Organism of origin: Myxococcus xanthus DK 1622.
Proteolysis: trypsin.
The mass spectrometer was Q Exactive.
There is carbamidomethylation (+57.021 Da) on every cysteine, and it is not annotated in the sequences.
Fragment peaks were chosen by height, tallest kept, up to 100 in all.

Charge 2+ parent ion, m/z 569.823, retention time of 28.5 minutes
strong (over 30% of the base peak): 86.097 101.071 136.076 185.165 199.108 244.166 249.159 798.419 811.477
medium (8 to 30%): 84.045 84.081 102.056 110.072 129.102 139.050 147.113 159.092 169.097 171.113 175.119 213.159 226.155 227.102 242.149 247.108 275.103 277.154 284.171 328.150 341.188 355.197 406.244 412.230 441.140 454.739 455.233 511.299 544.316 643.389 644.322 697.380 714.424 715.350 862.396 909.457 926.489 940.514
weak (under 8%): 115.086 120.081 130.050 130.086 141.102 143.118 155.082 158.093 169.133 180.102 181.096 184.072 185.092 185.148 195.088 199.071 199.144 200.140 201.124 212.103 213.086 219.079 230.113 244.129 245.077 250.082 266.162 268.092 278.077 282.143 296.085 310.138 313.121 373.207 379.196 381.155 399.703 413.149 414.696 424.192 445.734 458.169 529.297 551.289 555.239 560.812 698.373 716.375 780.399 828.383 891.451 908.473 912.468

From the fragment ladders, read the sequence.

Precursor: m/z 569.823; charge: 2+; neutral mass: 1137.631 Da.

y ladder, read from the C-terminal end, beginning with water plus a proton (19.018):
y1 147.113: +128.095 = K
y2 284.171: +137.058 = H
y3 341.188: +57.017 = G
y4 412.230: +71.042 = A
y5 511.299: +99.069 = V
y6 697.380: +186.081 = W
y7 798.419: +101.039 = T
y8 926.489: +128.070 = Q
Step from the last y ion to MH+: 212.15 = a gap that may be L/I + V (this step gives no order)

Partial sequence: {212.15}QTWVAGHK.

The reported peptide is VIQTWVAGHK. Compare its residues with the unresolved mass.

The gap of 212.15 is VI, calculated 212.152.
Peptide mass: 1137.629 Da (calculated).

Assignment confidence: 99%
Ion assignments: Imm-Q-NH3 84.045, Imm-K-NH3 84.081, Imm-L/I 86.097, Imm-Q 101.071, Imm-H 110.072, y1-H2O 129.102, y1-NH3 130.086, y1 147.113, Imm-W 159.092, a2 185.165, b2 213.159, y2-H2O 266.162, y2 284.171, y3 341.188, y4 412.230, y8-H2O²⁺ 454.739, y8-NH3²⁺ 455.233, y5 511.299, precursor-H2O²⁺ 560.812, y6 697.380, y7 798.419, y8-H2O 908.473, y8-NH3 909.457, y8 926.489